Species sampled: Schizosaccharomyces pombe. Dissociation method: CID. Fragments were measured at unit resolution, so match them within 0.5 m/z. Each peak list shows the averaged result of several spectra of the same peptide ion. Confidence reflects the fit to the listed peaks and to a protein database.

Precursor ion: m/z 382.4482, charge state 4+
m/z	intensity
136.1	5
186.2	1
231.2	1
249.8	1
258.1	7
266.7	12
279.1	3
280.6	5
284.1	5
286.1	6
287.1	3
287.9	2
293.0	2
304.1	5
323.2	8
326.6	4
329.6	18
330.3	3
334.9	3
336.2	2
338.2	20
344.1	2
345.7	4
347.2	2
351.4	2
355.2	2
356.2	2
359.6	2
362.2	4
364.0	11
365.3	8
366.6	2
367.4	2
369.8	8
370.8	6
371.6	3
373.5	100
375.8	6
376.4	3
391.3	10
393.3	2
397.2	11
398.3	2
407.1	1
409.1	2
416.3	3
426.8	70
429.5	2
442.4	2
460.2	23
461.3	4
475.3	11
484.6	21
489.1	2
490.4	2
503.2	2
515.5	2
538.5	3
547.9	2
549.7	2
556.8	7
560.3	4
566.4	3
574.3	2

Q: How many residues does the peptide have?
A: 14 residues.

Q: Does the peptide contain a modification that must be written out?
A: Negative.

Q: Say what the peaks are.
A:
- 416.3: y4
- 391.3: y7 2+
- 426.8: y8 2+
- 484.6: y9 2+
- 323.2: y9 3+
- 397.2: b4
- 560.3: b5
- 373.5: b7 2+
- 475.3: y9-H2O 2+
- 338.2: b6 2+ or b9 3+
- 136.1: imm(Y)

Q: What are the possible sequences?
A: KGPNYDAEHVAAVR
Assignment confidence: firm